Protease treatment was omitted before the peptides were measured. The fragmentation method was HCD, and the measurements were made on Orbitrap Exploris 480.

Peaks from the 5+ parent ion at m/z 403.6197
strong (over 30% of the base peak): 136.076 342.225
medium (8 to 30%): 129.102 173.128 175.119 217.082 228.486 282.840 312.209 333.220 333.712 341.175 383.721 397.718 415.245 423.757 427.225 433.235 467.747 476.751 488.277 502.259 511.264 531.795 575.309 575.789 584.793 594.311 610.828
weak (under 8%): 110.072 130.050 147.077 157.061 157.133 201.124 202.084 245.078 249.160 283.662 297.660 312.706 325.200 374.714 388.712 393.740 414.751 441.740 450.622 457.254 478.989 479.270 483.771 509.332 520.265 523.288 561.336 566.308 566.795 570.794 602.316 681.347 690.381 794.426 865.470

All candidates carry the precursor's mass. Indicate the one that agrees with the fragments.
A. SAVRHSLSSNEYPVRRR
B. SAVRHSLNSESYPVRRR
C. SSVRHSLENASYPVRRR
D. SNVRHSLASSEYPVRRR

Result: D, SNVRHSLASSEYPVRRR. The b and y ion matches total 8 for A, 11 for B, 6 for C and 22 for D.

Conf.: secure, 99%
Fragment ions: 175.119 -> y1, 342.225 -> y5++, 228.486 -> y5+++, 423.757 -> y6++, 282.840 -> y6+++, 488.277 -> y7++, 531.795 -> y8++, 575.309 -> y9++, 610.828 -> y10++, 202.084 -> b2, 457.254 -> b4, 594.311 -> b5, 297.660 -> b5++, 681.347 -> b6, 341.175 -> b6++, 794.426 -> b7, 397.718 -> b7++, 865.470 -> b8, 433.235 -> b8++, 476.751 -> b9++, 520.265 -> b10++, 584.793 -> b11++, 333.712 -> y5-NH3++, 415.245 -> y6-NH3++, 479.270 -> y7-H2O++, 566.308 -> y9-H2O++, 566.795 -> y9-NH3++, 602.316 -> y10-NH3++, 388.712 -> b7-H2O++, 467.747 -> b9-H2O++, 511.264 -> b10-H2O++, 575.789 -> b11-H2O++, 173.128 -> internal SL-CO, 201.124 -> internal SL, 217.082 -> internal SE, 509.332 -> internal PVRR, 110.072 -> Imm-H, 136.076 -> Imm-Y